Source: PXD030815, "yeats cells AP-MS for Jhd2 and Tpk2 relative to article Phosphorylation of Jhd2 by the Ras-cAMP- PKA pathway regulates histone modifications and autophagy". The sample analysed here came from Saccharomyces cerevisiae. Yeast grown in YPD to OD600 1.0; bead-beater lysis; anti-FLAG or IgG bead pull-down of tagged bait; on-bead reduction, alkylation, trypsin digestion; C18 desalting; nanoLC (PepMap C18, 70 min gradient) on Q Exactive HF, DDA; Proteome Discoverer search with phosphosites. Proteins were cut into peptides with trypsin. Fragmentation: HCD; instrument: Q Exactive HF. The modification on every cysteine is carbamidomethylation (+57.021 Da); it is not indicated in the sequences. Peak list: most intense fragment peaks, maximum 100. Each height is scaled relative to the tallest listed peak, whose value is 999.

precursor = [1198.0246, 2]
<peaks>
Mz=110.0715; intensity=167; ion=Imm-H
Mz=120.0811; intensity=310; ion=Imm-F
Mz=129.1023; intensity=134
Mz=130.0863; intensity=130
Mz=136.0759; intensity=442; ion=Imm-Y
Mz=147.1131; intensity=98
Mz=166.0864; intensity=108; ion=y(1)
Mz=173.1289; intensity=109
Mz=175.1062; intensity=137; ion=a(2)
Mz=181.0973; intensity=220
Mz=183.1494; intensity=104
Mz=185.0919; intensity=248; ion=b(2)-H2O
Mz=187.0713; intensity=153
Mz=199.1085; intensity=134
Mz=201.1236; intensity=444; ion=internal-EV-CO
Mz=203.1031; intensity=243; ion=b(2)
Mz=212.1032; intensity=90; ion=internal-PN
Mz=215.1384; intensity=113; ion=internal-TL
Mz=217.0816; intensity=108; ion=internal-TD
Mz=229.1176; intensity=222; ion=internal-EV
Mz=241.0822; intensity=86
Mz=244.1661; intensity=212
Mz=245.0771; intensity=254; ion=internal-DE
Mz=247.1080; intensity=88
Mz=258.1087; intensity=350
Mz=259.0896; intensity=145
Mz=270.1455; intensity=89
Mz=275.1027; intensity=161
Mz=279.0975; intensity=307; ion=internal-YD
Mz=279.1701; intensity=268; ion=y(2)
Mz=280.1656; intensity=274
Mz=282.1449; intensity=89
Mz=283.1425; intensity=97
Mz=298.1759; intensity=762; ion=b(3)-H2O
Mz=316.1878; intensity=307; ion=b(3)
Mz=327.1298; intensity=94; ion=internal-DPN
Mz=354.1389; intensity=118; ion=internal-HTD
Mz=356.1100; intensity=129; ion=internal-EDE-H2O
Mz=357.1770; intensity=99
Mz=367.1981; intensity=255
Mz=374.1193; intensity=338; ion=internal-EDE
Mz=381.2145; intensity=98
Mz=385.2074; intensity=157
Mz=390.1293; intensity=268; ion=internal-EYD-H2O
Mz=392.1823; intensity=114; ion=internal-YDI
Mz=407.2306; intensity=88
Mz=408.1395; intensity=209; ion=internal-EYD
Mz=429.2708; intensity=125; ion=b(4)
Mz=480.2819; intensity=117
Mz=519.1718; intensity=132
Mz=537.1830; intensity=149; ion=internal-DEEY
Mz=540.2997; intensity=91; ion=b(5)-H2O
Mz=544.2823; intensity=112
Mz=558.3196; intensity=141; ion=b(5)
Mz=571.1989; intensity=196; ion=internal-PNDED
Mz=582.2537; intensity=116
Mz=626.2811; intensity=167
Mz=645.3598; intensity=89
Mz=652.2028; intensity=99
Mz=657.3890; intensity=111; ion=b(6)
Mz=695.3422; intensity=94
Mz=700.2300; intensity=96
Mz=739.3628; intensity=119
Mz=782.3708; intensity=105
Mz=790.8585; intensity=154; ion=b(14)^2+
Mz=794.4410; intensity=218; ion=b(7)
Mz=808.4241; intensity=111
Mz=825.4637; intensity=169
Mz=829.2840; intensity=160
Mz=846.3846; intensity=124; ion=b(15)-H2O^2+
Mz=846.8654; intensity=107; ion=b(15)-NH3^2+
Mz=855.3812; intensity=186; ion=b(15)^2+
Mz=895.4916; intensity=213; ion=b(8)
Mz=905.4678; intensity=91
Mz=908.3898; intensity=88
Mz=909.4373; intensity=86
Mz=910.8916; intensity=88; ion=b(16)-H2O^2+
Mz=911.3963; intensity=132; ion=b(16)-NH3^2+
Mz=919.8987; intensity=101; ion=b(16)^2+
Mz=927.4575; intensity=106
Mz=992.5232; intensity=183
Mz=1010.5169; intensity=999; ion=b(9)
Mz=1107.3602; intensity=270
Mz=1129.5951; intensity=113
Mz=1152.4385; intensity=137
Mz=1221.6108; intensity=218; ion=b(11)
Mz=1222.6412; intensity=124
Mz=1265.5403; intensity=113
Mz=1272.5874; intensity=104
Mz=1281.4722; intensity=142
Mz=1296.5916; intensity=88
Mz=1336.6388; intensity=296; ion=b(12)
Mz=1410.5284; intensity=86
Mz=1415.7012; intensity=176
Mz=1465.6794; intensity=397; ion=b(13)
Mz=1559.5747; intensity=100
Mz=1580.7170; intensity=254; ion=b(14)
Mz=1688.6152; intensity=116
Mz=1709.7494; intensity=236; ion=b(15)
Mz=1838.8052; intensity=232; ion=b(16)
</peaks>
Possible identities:
- TTLLEVHTDPNDEDEEYDIF (99%)
Mods: none; Elemental formula: C104H151N23O42; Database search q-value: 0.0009; Protein match: Histone demethylase JHD2 (JHD2, P47156); Observed mass: 2394.035 Da; Peptide ends: one end was not made by the enzyme; Residues the ladder does not order: P10-N11, Y17-D18